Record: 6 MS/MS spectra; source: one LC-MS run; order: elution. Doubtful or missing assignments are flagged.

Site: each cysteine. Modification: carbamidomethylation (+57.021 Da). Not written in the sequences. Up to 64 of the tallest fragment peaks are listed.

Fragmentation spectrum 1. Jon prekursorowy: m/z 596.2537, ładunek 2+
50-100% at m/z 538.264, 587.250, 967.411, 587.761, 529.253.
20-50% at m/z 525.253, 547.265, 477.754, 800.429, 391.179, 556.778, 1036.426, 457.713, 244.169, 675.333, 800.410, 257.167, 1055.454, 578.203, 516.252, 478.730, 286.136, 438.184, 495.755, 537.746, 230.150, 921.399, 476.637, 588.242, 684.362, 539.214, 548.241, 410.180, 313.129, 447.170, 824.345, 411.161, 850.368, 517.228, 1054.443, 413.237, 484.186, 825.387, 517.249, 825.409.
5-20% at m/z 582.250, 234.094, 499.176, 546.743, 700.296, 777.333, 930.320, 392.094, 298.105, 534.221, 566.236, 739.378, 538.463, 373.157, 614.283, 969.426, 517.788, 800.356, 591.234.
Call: HSS[+79.9663]PSSPTSPK
Probability: 75%
Lower-ranked matches: HS[+79.9663]SPSSPTSPK (15%)
Matched peaks, taking the likeliest candidate:
- precursor-H2O++, 587.250
- y9, 967.411
- precursor-H3PO4++, 547.265
- b4-H3PO4, 391.179
- y10-H2O, 1036.426
- y2, 244.169
- y8, 800.410
- y10-H3PO4++, 478.730
- b9-H3PO4, 850.368
- y10, 1054.443
- b9-H2O, 930.320
- b3, 392.094

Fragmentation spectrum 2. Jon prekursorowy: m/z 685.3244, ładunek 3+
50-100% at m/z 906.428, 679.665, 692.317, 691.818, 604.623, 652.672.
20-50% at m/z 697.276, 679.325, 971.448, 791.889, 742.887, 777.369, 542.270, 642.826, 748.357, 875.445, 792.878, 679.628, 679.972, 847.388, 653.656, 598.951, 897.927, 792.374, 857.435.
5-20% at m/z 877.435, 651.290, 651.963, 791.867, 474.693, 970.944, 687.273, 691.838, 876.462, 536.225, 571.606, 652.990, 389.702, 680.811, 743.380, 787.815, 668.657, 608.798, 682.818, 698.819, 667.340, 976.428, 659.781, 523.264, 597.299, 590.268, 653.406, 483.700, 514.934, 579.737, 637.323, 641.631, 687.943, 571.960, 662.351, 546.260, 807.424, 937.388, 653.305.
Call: LETQSLPSRS[+79.9663]PPGTPNHR
Probability: 65%
Lower-ranked matches: LETQSLPS[+79.9663]RSPPGTPNHR (20%)
Matched peaks, taking the likeliest candidate:
- y16++, 906.428
- precursor-NH3+++, 679.665
- y12++ isotope, 692.317
- y12++, 691.818
- y16+++, 604.623
- precursor-H3PO4+++, 652.672
- precursor-H2O+++, 679.325
- y14-H3PO4++, 742.887
- y12-H3PO4++, 642.826
- y13++, 748.357
- y8, 875.445
- y14++ 2nd isotope, 792.878
- y15-NH3++, 847.388
- y16-NH3++, 897.927
- y14++ isotope, 792.374
- y8-H2O, 857.435
- y14++, 791.867
- y17++, 970.944
- y7++, 389.702
- y12-H2O++, 682.818
- y4, 523.264
- b10++, 590.268

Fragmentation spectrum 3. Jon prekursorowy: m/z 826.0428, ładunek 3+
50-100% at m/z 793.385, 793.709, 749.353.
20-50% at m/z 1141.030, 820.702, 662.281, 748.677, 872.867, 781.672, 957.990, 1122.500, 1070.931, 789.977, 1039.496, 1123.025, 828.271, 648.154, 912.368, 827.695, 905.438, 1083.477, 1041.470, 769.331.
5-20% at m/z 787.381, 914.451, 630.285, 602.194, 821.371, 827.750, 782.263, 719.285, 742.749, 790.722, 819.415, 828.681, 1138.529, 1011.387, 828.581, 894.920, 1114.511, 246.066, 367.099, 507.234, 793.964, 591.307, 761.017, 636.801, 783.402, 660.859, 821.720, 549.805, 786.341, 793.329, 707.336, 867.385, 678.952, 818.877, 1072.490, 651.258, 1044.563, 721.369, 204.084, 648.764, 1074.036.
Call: T[+79.9663]MTSNLEKSSQEQLLDAAHHR
Probability: 25%
Lower-ranked matches: TMTS[+79.9663]NLEKSSQEQLLDAAHHR (10%); TMTSNLEKS[+79.9663]SQEQLLDAAHHR (10%); TMTSNLEKSS[+79.9663]QEQLLDAAHHR (10%)
Matched peaks, taking the likeliest candidate:
- precursor-H3PO4+++, 793.385
- b6-H3PO4, 630.285
- y7, 819.415
- y5, 591.307
- y19-NH3++, 1074.036

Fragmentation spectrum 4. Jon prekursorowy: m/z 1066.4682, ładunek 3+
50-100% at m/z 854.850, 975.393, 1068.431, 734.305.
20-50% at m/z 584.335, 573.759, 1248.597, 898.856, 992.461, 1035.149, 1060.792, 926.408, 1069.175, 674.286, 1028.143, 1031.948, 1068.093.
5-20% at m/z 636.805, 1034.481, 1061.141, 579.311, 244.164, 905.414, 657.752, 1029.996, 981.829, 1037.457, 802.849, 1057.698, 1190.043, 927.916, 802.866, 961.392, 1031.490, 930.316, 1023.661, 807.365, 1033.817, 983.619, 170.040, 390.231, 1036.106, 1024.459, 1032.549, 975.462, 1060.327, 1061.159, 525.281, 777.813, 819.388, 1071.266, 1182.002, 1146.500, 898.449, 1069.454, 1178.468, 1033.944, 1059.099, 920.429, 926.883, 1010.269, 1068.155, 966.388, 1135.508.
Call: TNLTSQSSTTNLPGSPGSPGS[+79.9663]PGSPGS[+79.9663]PGSVPK
Probability: 55%
Lower-ranked matches: TNLTSQSSTTNLPGSPGS[+79.9663]PGSPGSPGS[+79.9663]PGSVPK (20%); TNLTSQSSTTNLPGSPGSPGSPGS[+79.9663]PGS[+79.9663]PGSVPK (10%)
Matched peaks, taking the likeliest candidate:
- y18++, 854.850
- y21++, 975.393
- y15++, 734.305
- y6, 584.335
- y12++, 573.759
- b12, 1248.597
- y10, 992.461
- precursor-NH3+++, 1060.792
- y21-H3PO4++, 926.408
- y22++, 1031.948
- y2, 244.164
- y9, 905.414
- precursor-H3PO4+++, 1033.817
- y16++, 777.813
- b8, 819.388
- y12, 1146.500
- b9, 920.429
- y20++, 926.883
- y21-H2O++, 966.388
- b11, 1135.508

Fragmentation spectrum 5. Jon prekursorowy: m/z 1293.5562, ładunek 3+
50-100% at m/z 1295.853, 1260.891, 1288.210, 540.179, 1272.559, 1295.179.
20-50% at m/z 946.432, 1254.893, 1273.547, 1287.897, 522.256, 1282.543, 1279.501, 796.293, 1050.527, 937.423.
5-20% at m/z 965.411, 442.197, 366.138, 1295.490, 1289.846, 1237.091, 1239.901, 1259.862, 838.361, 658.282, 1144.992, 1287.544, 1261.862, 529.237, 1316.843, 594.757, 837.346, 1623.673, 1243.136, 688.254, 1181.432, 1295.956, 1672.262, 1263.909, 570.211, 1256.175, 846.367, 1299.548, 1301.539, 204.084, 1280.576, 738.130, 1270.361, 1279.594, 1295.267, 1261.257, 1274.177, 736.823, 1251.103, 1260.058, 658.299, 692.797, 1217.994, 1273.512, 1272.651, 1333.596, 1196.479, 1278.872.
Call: RTS[+79.9663]DPSAAVNHVSSTTSLGENYEDDDLVNSDEVM[+15.9949]K
Probability: 55%
Lower-ranked matches: RT[+79.9663]SDPSAAVNHVSSTTSLGENYEDDDLVNSDEVM[+15.9949]K (35%)
Matched peaks, taking the likeliest candidate:
- precursor-H3PO4+++, 1260.891
- b4, 540.179
- b18++, 946.432
- y23-H2O++, 1273.547
- precursor-NH3+++, 1287.897
- y4, 522.256
- y23++, 1282.543
- y9, 1050.527
- y8, 937.423
- b9, 965.411
- b4-H3PO4, 442.197
- y7, 838.361
- y20++, 1144.992
- precursor-H2O+++, 1287.544
- b16++, 846.367
- y11, 1280.576
- b14-NH3++, 736.823
- b12++, 658.299
- b13-H2O++, 692.797

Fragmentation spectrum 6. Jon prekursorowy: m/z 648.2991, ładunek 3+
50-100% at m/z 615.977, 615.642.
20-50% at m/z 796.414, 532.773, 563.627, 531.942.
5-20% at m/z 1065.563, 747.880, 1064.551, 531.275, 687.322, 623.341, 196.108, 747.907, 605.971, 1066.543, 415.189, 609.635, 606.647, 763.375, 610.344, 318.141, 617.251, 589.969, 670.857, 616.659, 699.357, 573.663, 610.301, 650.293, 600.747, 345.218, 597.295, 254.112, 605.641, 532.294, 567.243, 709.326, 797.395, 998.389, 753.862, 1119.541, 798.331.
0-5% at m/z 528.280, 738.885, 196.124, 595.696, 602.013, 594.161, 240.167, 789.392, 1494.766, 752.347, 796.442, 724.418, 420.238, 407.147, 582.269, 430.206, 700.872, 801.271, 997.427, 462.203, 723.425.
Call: SS[+79.9663]PPPGYIPDELHQVAR
Probability: 65%
Lower-ranked matches: S[+79.9663]SPPPGYIPDELHQVAR (35%)
Matched peaks, taking the likeliest candidate:
- precursor-H3PO4+++ isotope, 615.977
- precursor-H3PO4+++, 615.642
- y14++, 796.414
- y9++, 532.773
- y15+++, 563.627
- y9 isotope, 1065.563
- y13++, 747.880
- y9, 1064.551
- y14+++, 531.275
- y5, 610.344
- y11++, 670.857
- y12++, 699.357
- y3, 345.218
- b3-H3PO4, 254.112
- internal PPGYI, 528.280
- y13-H2O++, 738.885
- y13, 1494.766
- y6, 723.425

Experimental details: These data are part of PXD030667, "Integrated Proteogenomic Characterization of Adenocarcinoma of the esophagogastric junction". Organism: Homo sapiens. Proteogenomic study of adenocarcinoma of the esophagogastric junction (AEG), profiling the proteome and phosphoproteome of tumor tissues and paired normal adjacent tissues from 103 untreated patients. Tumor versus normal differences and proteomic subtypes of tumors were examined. Digestion protease: trypsin. Spectrometer: autoflex.